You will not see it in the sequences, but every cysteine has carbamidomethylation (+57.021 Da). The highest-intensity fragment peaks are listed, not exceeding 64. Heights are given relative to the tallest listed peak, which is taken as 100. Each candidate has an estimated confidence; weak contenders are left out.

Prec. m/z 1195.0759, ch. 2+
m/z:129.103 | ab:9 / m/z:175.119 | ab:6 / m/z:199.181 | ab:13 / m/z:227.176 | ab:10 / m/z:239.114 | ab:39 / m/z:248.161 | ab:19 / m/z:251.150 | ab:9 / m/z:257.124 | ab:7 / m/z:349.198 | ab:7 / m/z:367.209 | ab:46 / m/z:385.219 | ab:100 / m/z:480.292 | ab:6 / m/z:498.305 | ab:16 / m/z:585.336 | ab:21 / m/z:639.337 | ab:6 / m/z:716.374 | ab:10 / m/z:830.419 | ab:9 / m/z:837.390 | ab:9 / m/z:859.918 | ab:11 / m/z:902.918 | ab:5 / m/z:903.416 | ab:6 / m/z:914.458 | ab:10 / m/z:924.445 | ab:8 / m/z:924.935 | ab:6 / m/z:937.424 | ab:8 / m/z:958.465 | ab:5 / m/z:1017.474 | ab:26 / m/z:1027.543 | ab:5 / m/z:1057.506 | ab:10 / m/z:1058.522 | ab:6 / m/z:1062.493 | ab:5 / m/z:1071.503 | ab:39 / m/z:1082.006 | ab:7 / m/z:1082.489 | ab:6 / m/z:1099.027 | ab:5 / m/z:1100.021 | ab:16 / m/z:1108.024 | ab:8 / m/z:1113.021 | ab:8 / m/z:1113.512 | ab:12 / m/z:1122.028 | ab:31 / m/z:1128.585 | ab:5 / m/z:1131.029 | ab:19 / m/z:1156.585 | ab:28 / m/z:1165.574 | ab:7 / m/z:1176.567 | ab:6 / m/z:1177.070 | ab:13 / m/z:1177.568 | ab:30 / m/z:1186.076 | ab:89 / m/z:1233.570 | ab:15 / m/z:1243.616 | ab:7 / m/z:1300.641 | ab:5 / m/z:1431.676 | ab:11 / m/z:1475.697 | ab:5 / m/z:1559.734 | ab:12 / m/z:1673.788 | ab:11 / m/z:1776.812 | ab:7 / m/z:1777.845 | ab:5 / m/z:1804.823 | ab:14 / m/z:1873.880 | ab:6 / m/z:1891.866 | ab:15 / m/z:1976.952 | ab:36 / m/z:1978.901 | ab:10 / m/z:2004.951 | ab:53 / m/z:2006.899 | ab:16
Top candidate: LLEGEESRLESGMQNMSIHTK
Match confidence: 99%
Elemental formula: C98H165N29O36S2
Theoretical neutral mass: 2388.1413 Da
Error: -1.7 ppm
Matched intensity: 79%
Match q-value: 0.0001
Protein match: Keratin, type II cytoskeletal 8 (KRT8, P05787)
Position in protein: 394-414
Organism: Homo sapiens
Precursor neutral mass: 2388.137 Da
Order not shown by the fragments: G4-E5, S7-R8
Peaks accounted for: 248.161 = y2 | 385.219 = y3 | 498.305 = y4 | 585.336 = y5 | 716.374 = y6 | 830.419 = y7 | 1233.570 = y11 | 1475.697 = y13 | 859.918 = y15++ | 924.445 = y16++ | 1017.474 = y18++ | 1082.006 = y19++ | 227.176 = b2 | 914.458 = b8 | 1027.543 = b9 | 1156.585 = b10 | 1243.616 = b11 | 1300.641 = b12 | 1431.676 = b13 | 1559.734 = b14 | 1673.788 = b15 | 837.390 = b15++ | 1804.823 = b16 | 902.918 = b16++ | 1891.866 = b17 | 2004.951 = b18 | 1071.503 = b19++ | 1122.028 = b20++ | 129.103 = y1-H2O | 367.209 = y3-H2O | 480.292 = y4-H2O | 937.424 = b17-H2O++ | 1062.493 = b19-H2O++ | 1113.021 = b20-H2O++ | 1113.512 = b20-NH3++ | 199.181 = a2 | 1128.585 = a10 | 1976.952 = a18 | 1186.076 = precursor-H2O++ | 239.114 = internal HT | 251.150 = internal IH | 903.416 = b16++ isotope

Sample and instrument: Sample origin: Homo sapiens. The sample: strain: Panc-1; material: pancreatic ductal adenocarcinoma cells; treatment: pull-down with bait Flag-PAI-1; extract: anti-Flag immunoprecipitate. Enzymatic digestion was performed using trypsin. Fragment spectra were generated by HCD and measured on Q Exactive Plus.